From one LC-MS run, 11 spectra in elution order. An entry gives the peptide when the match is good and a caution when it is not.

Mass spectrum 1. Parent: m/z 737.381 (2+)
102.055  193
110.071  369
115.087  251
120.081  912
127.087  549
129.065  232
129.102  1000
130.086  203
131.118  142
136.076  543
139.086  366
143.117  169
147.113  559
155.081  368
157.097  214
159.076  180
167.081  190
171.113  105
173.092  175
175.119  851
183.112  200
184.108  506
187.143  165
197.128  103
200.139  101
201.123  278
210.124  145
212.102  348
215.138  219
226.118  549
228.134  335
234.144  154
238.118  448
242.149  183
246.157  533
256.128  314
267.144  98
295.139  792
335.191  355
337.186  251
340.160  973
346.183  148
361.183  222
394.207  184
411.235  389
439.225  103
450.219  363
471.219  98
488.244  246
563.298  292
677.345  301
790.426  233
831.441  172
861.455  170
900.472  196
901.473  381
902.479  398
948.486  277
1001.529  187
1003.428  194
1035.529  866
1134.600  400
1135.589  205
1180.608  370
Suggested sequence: [+57.0215]-GPQVSSALNLDTSK [fair]
Fragment matches: 129.102 y1-H2O, 130.086 y1-NH3, 147.113 y1, 184.108 a2, 212.102 b2, 234.144 y2, 335.191 y3, 340.160 b3, 411.235 a4, 439.225 b4, 450.219 y4, 563.298 y5, 677.345 y6, 790.426 y7, 861.455 y8, 948.486 y9, 1035.529 y10, 1134.600 y11

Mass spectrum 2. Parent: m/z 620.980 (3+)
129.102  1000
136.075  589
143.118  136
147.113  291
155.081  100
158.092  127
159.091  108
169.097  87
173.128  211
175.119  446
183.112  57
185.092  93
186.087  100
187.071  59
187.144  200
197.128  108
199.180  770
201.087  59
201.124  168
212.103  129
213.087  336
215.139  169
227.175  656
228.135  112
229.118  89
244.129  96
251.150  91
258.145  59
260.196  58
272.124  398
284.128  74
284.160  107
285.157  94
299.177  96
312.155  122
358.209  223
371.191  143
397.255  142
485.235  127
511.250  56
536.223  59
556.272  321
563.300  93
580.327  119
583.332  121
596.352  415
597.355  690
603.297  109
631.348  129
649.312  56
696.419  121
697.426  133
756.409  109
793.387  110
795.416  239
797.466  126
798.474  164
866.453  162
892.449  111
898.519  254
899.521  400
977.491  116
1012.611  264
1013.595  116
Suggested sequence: [+57.0215]-VDVNAPDVQAPDWHLK [fair]
Fragment matches: 129.102 a1, 147.113 y1, 159.091 W immonium, 244.129 a2, 260.196 y2, 272.124 b2, 285.157 internal VNA, 312.155 internal PDV, 371.191 b3, 397.255 y3, 485.235 b4, 511.250 internal PDVQA, 536.223 internal PDWH, 556.272 b5, 583.332 y4, 649.312 internal PDWHL, 795.416 y6, 866.453 y7, 977.491 y8-NH3

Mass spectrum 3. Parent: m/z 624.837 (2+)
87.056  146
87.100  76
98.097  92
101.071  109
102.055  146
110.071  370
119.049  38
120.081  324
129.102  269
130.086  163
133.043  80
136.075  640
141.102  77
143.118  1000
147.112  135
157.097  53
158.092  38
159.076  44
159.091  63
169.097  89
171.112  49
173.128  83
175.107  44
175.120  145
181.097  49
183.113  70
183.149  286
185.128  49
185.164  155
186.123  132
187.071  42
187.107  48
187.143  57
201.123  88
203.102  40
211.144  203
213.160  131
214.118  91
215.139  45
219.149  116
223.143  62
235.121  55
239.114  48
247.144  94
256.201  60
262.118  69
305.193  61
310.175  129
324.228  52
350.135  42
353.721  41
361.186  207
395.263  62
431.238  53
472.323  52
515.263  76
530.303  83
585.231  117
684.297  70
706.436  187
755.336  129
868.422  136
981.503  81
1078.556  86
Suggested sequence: [+57.0215]-LPLLAVC[+57.0215]DYK [good]
Modifications: carbamidomethylation on the N-terminus and carbamidomethylation on C7
Backbone bonds with an ion: 8 of 9
Protein: Plectin (PLEC, Q15149)
Protein's organism: Homo sapiens
Fragment matches: 129.102 y1-H2O, 130.086 y1-NH3, 133.043 C(cam) immonium, 136.075 Y immonium, 143.118 a1, 147.112 y1, 171.112 b1, 310.175 y2, 324.228 internal PLL, 395.263 internal PLLA, 585.231 y4, 684.297 y5, 755.336 y6, 868.422 y7, 981.503 y8, 1078.556 y9

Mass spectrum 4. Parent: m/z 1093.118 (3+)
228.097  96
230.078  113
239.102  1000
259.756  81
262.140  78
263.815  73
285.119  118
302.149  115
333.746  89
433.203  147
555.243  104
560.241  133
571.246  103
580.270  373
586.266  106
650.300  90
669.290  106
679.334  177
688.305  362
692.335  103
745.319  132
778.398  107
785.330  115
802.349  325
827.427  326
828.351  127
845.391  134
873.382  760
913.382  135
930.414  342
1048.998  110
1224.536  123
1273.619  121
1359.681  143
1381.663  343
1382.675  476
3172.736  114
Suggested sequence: [+57.0215]-FPSGNQGGAGPSQGSGGGTGGSVYTEDNDDDLYG [tentative]
Fragment matches: 230.078 internal DN, 239.102 y2, 302.149 b2, 560.241 b5, 688.305 b6, 745.319 b7, 785.330 b8-NH3, 802.349 b8, 845.391 a9, 873.382 b9, 913.382 b10-NH3, 930.414 b10, 1224.536 b13-H2O

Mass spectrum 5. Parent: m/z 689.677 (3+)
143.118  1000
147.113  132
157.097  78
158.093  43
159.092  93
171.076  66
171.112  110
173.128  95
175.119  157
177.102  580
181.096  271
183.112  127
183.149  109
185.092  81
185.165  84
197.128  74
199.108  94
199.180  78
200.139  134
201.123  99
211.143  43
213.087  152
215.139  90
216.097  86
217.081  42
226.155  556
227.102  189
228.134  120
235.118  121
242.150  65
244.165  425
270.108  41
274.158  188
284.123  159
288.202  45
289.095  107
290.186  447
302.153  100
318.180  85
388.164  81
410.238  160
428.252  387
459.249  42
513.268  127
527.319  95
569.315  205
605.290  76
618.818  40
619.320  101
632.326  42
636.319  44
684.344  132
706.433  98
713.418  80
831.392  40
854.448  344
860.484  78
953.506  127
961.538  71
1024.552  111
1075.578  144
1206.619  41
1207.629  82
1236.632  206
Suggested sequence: [+57.0215]-FLGTEPEPDAVGLDSGHIR [fair]
Fragment matches: 158.093 y1-NH3, 175.119 y1, 177.102 a1, 228.134 internal AVG, 284.123 internal PDA, 288.202 y2, 290.186 a2, 318.180 b2, 569.315 y5, 605.290 b5, 618.818 y12^2, 684.344 y6, 831.392 b7, 854.448 y8, 953.506 y9, 1024.552 y10, 1236.632 y12

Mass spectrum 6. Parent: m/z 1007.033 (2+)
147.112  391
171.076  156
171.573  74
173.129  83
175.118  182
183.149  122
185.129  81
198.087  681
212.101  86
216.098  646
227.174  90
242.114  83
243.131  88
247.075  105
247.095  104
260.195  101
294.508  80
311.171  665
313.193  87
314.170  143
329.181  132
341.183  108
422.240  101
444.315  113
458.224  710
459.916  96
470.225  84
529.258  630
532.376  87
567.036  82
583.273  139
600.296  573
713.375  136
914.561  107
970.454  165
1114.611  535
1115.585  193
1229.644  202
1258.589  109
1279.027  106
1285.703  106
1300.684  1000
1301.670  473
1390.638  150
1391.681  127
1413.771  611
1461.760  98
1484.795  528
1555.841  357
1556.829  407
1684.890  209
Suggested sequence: [+57.0215]-ASLEAAIADAEQRGELAIK [fair]
Fragment matches: 147.112 y1, 185.129 internal AI, 198.087 b2-H2O, 216.098 b2, 243.131 internal LE, 260.195 y2, 311.171 b3-H2O, 314.170 internal LEA, 329.181 b3, 444.315 y4, 458.224 b4, 529.258 b5, 600.296 b6, 713.375 b7, 1114.611 y10, 1229.644 y11, 1300.684 y12, 1413.771 y13, 1484.795 y14, 1555.841 y15, 1684.890 y16

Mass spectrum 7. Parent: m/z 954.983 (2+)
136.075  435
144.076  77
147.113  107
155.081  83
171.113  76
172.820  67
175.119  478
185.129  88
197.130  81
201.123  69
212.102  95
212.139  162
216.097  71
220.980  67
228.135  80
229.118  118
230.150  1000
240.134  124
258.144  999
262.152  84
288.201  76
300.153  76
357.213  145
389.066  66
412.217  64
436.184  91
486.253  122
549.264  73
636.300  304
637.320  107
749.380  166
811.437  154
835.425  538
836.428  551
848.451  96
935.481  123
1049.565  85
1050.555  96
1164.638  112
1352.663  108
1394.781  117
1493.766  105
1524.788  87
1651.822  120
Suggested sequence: [+57.0215]-SLVEASSSGVSVLSLC[+57.0215]EK [fair]
Fragment matches: 147.113 y1, 201.123 internal LS, 229.118 internal VE, 230.150 a2, 240.134 b2-H2O, 258.144 b2, 300.153 internal VEA, 357.213 b3, 436.184 y3, 486.253 b4, 549.264 y4, 636.300 y5, 749.380 y6, 848.451 y7, 935.481 y8, 1352.663 y13, 1651.822 y16

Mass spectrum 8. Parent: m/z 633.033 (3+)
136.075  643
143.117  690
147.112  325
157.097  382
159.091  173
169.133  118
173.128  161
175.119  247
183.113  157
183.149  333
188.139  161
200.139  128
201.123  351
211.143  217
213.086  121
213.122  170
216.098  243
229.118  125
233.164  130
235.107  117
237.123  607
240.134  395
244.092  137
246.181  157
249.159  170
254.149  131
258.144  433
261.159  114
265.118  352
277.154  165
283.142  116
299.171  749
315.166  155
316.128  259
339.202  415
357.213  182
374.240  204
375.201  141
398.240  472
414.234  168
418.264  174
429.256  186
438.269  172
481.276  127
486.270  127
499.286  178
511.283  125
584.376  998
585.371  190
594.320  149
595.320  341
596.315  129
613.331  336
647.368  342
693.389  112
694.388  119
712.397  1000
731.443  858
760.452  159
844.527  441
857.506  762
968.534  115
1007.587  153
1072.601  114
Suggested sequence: [+57.0215]-LQVTNVLSQPLTQATVK [fair]
Fragment matches: 143.117 a1, 147.112 y1, 201.123 y4-NH3^2, 246.181 y2, 299.171 b2, 315.166 internal VTN, 339.202 internal QPL, 398.240 b3, 414.234 internal VTNV, 418.264 y4, 429.256 y8^2, 481.276 b4-H2O, 499.286 b4, 511.283 internal PLTQA, 595.320 b5-H2O, 613.331 b5, 647.368 y6, 694.388 b6-H2O, 712.397 b6, 760.452 y7, 857.506 y8, 968.534 y9-NH3, 1072.601 y10

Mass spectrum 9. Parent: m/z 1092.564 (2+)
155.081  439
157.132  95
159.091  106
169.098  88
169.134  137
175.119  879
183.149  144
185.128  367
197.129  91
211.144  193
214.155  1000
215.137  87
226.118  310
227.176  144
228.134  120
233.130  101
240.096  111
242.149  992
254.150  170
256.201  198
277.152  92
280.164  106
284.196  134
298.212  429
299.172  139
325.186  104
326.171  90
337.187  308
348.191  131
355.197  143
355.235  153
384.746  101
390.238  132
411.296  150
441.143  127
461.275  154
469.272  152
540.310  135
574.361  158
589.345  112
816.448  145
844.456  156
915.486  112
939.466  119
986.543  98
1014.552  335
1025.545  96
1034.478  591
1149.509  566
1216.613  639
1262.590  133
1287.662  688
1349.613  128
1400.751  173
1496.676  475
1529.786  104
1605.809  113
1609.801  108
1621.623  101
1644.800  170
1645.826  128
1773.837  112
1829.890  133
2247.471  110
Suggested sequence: [+57.0215]-ALINADELASDVAGAEALLDR [fair]
Fragment matches: 157.132 internal LA-CO, 175.119 y1, 185.128 internal LA, 214.155 a2, 227.176 internal LI, 228.134 internal IN, 242.149 b2, 298.212 internal ALL, 299.172 internal INA, 355.235 b3, 469.272 b4, 540.310 b5, 844.456 y8, 915.486 y9, 1014.552 y10, 1216.613 y12, 1287.662 y13, 1400.751 y14, 1529.786 y15, 1644.800 y16, 1829.890 y18

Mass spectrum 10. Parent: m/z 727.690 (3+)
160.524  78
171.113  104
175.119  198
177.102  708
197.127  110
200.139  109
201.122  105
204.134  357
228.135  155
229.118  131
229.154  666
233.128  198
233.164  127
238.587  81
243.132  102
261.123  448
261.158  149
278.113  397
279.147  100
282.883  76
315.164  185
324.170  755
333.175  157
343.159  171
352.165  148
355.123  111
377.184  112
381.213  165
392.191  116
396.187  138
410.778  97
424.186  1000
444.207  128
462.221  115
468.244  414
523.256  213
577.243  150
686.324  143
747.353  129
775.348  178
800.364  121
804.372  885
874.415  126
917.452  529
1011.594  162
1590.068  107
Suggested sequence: [+57.0215]-FFPYYVYNIIGGLDEEGK [fair]
Fragment matches: 171.113 internal IG, 177.102 a1, 200.139 internal NI-CO, 201.122 internal LD-CO, 204.134 y2, 228.135 internal NI, 229.118 internal LD, 233.128 internal PY-CO, 261.123 internal PY, 278.113 internal YN, 315.164 y3-H2O, 324.170 a2, 333.175 y3, 343.159 internal GGLD, 352.165 b2, 377.184 internal VYN, 424.186 internal PYY, 444.207 y4-H2O, 462.221 y4, 523.256 internal PYYV, 577.243 y5, 747.353 y7, 775.348 b5, 800.364 internal PYYVYN, 804.372 y8, 874.415 b6, 917.452 y9

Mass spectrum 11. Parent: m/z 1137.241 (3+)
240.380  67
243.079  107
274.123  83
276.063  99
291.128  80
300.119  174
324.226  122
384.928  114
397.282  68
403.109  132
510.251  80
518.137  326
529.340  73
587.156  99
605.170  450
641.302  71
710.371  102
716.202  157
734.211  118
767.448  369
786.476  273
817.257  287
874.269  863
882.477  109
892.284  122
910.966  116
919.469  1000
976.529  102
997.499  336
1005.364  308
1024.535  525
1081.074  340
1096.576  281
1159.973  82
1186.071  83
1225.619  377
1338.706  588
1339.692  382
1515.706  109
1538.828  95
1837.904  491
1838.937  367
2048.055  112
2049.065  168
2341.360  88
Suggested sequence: C[+57.0215]VC[+57.0215]DSETGLLLLPLPSDTVLEVDDHTAVALR picked at isotope +1 [good]
Modifications: carbamidomethylation on C1 and carbamidomethylation on C3
Backbone bonds with an ion: 11 of 30
Protein: Epiplakin (EPPK1, P58107)
Protein's organism: Homo sapiens
Fragment matches: 276.063 internal C[+57.0215]D, 300.119 internal PSD, 324.226 internal LLP, 397.282 internal GLLL, 510.251 internal PLPSD, 529.340 y5, 710.371 y13-H2O^2, 767.448 y7, 882.477 y8, 910.966 y17-NH3^2, 919.469 y17^2, 997.499 y9, 1024.535 y19^2, 1081.074 y20^2, 1096.576 y10, 1225.619 y11, 1338.706 y12, 1538.828 y14, 1837.904 y17, 2048.055 y19, 2049.065 y19 13C

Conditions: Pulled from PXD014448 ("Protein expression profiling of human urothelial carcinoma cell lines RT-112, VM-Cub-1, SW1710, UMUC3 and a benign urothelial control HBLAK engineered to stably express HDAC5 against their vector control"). The material is from Homo sapiens. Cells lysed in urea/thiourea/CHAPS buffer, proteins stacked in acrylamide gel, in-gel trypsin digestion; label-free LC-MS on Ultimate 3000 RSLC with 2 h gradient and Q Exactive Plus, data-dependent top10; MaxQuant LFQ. Sample conditions: strain: RT-112; material: cultured cells; genotype: HDAC5 overexpression (lentiviral); health: urothelial carcinoma; medium: DMEM GlutaMAX with 10% fetal calf serum. Digestion enzyme: trypsin. Dissociation method: HCD.